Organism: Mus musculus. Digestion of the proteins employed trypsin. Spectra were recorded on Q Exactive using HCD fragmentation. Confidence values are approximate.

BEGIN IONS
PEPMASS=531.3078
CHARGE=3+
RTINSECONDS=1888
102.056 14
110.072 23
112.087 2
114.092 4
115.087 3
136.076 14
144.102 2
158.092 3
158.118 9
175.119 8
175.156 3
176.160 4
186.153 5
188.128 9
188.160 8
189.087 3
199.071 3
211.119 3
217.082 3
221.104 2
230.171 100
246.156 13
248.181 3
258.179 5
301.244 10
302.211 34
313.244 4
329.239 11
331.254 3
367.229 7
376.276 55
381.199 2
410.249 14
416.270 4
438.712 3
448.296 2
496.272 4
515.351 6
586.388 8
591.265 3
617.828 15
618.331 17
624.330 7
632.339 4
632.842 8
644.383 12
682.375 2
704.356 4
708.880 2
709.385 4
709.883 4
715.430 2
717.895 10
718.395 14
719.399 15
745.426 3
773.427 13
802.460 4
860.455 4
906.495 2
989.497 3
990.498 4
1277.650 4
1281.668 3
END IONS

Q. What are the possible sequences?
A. [TMT6plex]-VSDLESEARK[TMT6plex]
Probability: 99%

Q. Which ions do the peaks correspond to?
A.
102.056 E immonium
112.087 R-NH3 immonium
230.171 intact tag
258.179 y2-NH3²⁺
301.244 a1
302.211 y3²⁺
329.239 b1
376.276 y1
410.249 y5²⁺
416.270 b2
515.351 y2-NH3
586.388 y3-NH3
632.339 y9²⁺
644.383 b4
715.430 y4-NH3
745.426 a5
773.427 b5
802.460 y5-NH3
860.455 b6
989.497 b7